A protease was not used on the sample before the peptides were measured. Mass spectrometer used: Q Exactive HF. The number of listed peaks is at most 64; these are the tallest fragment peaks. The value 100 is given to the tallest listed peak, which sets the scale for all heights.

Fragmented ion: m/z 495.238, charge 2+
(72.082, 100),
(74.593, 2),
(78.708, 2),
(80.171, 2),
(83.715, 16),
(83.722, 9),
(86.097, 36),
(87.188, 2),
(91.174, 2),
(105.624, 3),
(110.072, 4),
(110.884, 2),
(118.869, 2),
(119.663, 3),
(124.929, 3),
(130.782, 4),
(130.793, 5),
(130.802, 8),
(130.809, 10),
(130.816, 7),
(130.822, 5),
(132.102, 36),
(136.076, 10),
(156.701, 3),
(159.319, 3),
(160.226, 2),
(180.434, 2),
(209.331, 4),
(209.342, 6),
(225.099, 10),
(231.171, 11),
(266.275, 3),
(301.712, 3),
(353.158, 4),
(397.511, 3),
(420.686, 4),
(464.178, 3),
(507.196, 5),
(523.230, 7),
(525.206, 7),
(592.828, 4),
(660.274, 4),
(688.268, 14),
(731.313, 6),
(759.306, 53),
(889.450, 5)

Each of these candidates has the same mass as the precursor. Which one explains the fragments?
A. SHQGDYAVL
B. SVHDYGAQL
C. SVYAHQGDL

A

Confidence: 99%
What each peak is: y1 (132.102); y2 (231.171); b2 (225.099); b3 (353.158); b5 (525.206); b6 (688.268); b7 (759.306); b5-H2O (507.196); b8-H2O++ (420.686); a6 (660.274); a7 (731.313); int. QGDY (464.178); Imm-V (72.082); Imm-L/I (86.097); Imm-H (110.072); Imm-Y (136.076)